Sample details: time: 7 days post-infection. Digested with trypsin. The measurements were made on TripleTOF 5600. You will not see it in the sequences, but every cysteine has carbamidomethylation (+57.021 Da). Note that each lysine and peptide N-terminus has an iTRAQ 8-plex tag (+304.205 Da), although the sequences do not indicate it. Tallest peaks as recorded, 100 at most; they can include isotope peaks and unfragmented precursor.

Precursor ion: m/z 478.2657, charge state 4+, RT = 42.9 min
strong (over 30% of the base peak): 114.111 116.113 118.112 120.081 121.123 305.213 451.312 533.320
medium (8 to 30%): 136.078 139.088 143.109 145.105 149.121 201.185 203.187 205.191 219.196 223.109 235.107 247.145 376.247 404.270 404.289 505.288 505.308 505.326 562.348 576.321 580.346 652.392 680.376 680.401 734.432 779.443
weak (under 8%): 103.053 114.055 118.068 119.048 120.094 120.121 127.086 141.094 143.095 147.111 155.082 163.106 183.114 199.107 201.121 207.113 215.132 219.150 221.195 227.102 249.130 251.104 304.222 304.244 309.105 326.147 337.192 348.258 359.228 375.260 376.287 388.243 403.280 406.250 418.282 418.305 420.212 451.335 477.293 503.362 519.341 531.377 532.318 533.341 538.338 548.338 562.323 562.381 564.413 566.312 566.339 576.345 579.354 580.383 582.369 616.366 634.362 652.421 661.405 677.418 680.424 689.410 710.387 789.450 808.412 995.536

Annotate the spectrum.
y1 +K at 451.312; y3 +PE at 677.418; y4 +G at 734.432; y7++ +FSY at 566.312; b1 +V at 404.289; b2 +E at 533.320; b3 +F at 680.401; y2-H2O at 562.348; y9-H2O++ at 680.376; b6-H2O at 995.536; a1 at 376.287; a2 at 505.326; a3 at 652.392; Imm-Y at 136.078; tag ion at 305.213; reporter at 114.111; reporter at 116.113; reporter at 118.112; reporter at 120.121; reporter at 121.123

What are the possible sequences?
VEFVFSYGPEK, 0.99

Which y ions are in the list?
y1, y3, y4 and y7.

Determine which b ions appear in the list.
b1, b2 and b3.

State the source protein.
Tensin 1 (TNS1, A0ABI7Y9K7), residues 446 to 456.